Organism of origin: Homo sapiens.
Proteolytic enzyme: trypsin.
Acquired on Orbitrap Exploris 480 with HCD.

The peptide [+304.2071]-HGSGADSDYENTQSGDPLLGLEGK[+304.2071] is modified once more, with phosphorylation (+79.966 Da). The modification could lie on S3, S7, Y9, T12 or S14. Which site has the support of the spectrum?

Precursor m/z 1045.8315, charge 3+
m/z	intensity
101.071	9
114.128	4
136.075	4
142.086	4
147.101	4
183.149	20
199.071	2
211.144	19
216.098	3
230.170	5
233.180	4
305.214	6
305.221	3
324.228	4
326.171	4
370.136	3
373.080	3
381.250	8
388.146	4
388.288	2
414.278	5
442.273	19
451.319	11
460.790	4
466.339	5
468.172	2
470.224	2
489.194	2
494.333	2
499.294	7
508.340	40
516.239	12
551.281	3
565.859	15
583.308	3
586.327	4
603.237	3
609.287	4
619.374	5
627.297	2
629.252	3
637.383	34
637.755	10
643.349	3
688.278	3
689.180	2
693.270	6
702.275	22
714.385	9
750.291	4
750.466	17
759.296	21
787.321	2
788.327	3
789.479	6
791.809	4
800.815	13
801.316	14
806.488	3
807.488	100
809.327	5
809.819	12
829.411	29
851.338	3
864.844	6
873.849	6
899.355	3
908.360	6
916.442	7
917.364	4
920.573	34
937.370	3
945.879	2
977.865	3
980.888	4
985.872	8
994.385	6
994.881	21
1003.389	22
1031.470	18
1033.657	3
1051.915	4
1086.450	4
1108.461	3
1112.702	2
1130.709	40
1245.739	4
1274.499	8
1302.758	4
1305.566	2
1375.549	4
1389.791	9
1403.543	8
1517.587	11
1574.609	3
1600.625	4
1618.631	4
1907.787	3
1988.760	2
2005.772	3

Checked against b8(2+) at 516.239, b7 at 916.442 and b8 at 1031.470: Y9 fits, no fit for S7. The fragment evidence, b10(2+) at 702.275, b11(2+) at 759.296 and b11 at 1517.587, agrees with Y9 but not with T12. Localization to Y9 is in line with b10(2+) at 702.275, b11(2+) at 759.296 and b12(2+) at 809.819; localization to S14 is not. Y9 is the site: [+304.2071]-HGSGADSDY[+79.9663]ENTQSGDPLLGLEGK[+304.2071].

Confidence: near certain, 99%
What each peak is:
immonium Q	101.071
immonium Y	136.075
int. PL-CO	183.149
int. PL	211.144
int. NT	216.098
intact tag	305.214
int. PLL	324.228
int. DPL	326.171
int. Y[+79.9663]E	373.080
int. PLLG	381.250
int. QSGD	388.146
a1	414.278
b1	442.273
y1	451.319
y6(2+)	460.790
int. PLLGL	494.333
b2	499.294
y2	508.340
b8(2+)	516.239
y8(2+)	565.859
b3	586.327
y3-H2O	619.374
y3	637.383
b9(2+)	637.755
b4	643.349
b10-H2O(2+)	693.270
b10(2+)	702.275
b5	714.385
b11-H2O(2+)	750.291
y4	750.466
b11(2+)	759.296
y5-H2O	789.479
b12-H2O(2+)	800.815
b12-H2O(2+) M+1	801.316
y5	807.488
b12(2+)	809.819
b6	829.411
b13-H2O(2+)	864.844
b13(2+)	873.849
b14-H2O(2+)	908.360
b7	916.442
b14(2+)	917.364
y6	920.573
b15-NH3(2+)	937.370
b15(2+)	945.879
b16-H2O(2+)	994.385
b16-NH3(2+)	994.881
b16(2+)	1003.389
b8	1031.470
y7	1033.657
b17(2+)	1051.915
b18(2+)	1108.461
y8-H2O	1112.702
y8	1130.709
y9	1245.739
b9	1274.499
y10	1302.758
b22-H2O(2+)	1305.566
a10	1375.549
y11	1389.791
b10	1403.543
b11	1517.587
b12-H2O	1600.625
b12	1618.631
b16-NH3	1988.760
b16	2005.772